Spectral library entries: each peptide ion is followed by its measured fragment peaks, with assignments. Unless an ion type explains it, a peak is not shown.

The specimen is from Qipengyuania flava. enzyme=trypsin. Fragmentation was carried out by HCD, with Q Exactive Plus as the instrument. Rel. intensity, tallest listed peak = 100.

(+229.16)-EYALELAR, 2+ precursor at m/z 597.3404
1) 1019.547: 8 = b7
2) 948.526: 11 = b6
3) 835.443: 67 = b5
4) 706.397: 24 = b4
5) 593.313: 26 = b3
6) 359.241: 12 = y3
7) 359.209: 16 = b1
8) 331.216: 12 = a1
9) 230.170: 100 = tag ion
10) 229.130: 17 = y2-NH3
11) 175.118: 86 = y1
12) 158.092: 25 = y1-NH3
13) 136.075: 37 = Imm-Y
14) 112.087: 15 = Imm-R-NH3
15) 102.055: 13 = Imm-E
ID confidence: firm

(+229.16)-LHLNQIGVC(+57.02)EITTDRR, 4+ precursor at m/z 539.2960
1) 781.389: 14 = y13++
2) 715.859: 8 = y12-NH3++
3) 707.434: 15 = b4
4) 660.337: 22 = y11++
5) 603.797: 69 = y10++
6) 593.397: 17 = b3
7) 480.312: 100 = b2
8) 452.318: 17 = a2
9) 418.255: 31 = b5++
10) 354.223: 43 = b4++
11) 343.254: 48 = b1
12) 331.219: 49 = y2
13) 315.259: 14 = a1
14) 297.201: 15 = b3++
15) 290.080: 14 = C(+57.02)E internal
16) 240.659: 17 = b2++
17) 230.170: 39 = tag ion
18) 175.119: 57 = y1
19) 166.113: 29 = y2++
20) 133.043: 8 = Imm-C(cam)
21) 110.071: 40 = Imm-H
22) 102.055: 20 = Imm-E
ID confidence: firm

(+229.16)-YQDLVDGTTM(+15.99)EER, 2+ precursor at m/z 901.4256
1) 1345.623: 3 = y12-CH4SO
2) 1217.564: 2 = y11-CH4SO
3) 1102.538: 6 = y10-CH4SO
4) 989.448: 2 = y9-CH4SO
5) 963.497: 15 = b6
6) 892.417: 2 = precursor-H2O++
7) 869.427: 100 = precursor-CH4SO++
8) 848.470: 6 = b5
9) 839.356: 6 = y7
10) 775.356: 17 = y7-CH4SO
11) 749.400: 6 = b4
12) 636.318: 20 = b3
13) 521.295: 5 = b2
14) 393.232: 6 = b1
15) 365.237: 5 = a1
16) 304.160: 9 = y2
17) 230.170: 14 = tag ion
18) 175.119: 9 = y1
19) 158.092: 1 = y1-NH3
ID confidence: firm

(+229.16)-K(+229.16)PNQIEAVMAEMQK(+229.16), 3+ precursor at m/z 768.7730
1) 1265.648: 8 = y9
2) 1136.595: 12 = y8
3) 1065.567: 11 = y7
4) 966.490: 34 = y6
5) 835.457: 46 = y5
6) 764.417: 25 = y4
7) 763.096: 8 = precursor-NH3+++
8) 735.432: 22 = b9++
9) 669.910: 66 = b8++
10) 635.374: 28 = y3
11) 620.375: 100 = b7++
12) 587.427: 21 = b1
13) 584.857: 74 = b6++
14) 520.336: 22 = b5++
15) 504.333: 26 = y2
16) 463.794: 39 = b4++
17) 376.275: 40 = y1
18) 230.170: 58 = tag ion
19) 102.055: 6 = Imm-E
ID confidence: firm

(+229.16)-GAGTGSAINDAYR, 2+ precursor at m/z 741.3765
1) 1307.620: 14 = b12
2) 1144.568: 16 = b11
3) 1124.526: 11 = y11
4) 1073.535: 45 = b10
5) 844.470: 14 = b8
6) 732.872: 21 = precursor-NH3++
7) 731.387: 42 = b7
8) 660.351: 15 = b6
9) 415.247: 10 = b3
10) 409.218: 100 = y3
11) 358.229: 17 = b2
12) 330.233: 17 = a2
13) 321.155: 18 = y2-NH3
14) 301.114: 8 = NDA internal
15) 287.191: 19 = b1
16) 230.170: 59 = tag ion
17) 230.076: 5 = ND internal
18) 175.119: 68 = y1
19) 158.092: 23 = y1-NH3
20) 136.075: 24 = Imm-Y
ID confidence: firm

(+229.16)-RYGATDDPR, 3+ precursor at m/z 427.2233
1) 660.366: 9 = b4-NH3
2) 589.328: 8 = b3-NH3
3) 532.306: 3 = b2-NH3
4) 504.750: 64 = b7++
5) 447.237: 35 = b6++
6) 332.106: 2 = TDD internal
7) 272.171: 100 = y2
8) 255.144: 10 = y2-NH3
9) 254.161: 5 = y2-H2O
10) 230.170: 9 = tag ion
11) 217.081: 3 = TD internal
12) 193.639: 2 = b1++
13) 175.119: 58 = y1
14) 158.092: 9 = y1-NH3
15) 157.108: 2 = y1-H2O
16) 136.076: 5 = Imm-Y
17) 112.087: 9 = Imm-R-NH3
ID confidence: firm